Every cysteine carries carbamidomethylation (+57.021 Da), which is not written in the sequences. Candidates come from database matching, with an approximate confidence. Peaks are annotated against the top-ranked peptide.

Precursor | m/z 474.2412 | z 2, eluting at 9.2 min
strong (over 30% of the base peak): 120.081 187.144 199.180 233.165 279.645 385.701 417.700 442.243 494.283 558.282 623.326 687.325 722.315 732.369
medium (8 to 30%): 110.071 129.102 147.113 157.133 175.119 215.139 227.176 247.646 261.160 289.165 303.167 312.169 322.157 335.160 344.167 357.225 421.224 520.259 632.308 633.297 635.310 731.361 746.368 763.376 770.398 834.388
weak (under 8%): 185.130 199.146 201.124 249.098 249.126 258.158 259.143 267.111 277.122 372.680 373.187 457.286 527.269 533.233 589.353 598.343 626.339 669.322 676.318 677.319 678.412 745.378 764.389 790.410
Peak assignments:
y1	175.119
y2	322.157
y3	421.224
y4	558.282
y4(2+)	279.645
y5	687.325
y5(2+)	344.167
y6	834.388
y6(2+)	417.700
b2	261.160
y2-CH4SO	258.158
y3-CH4SO	357.225
y4-CH4SO	494.283
y4-CH4SO(2+)	247.646
y5-CH4SO	623.326
y5-CH4SO(2+)	312.169
y5-H2O(2+)	335.160
y6-CH4SO	770.398
y6-CH4SO(2+)	385.701
a2	233.165
precursor-CH4SO(2+)	442.243
imm(H)	110.071
imm(F)	120.081
Leading candidate: LFEHVM(+15.99)R (99%)
Explained intensity: 57%; Bonds covered: 6 of 6; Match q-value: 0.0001; Observed mass: 946.468 Da; Stretches of unproven order: none

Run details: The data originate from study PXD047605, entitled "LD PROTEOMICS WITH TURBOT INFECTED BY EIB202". Sampled organism(s): Scophthalmus maximus. Recorded for this sample: material: liver lipid droplets; time: 48 hours post-injection; treatment: PBS injection (control). Proteins were digested with trypsin. Fragment spectra were generated by HCD and measured on Q Exactive HF.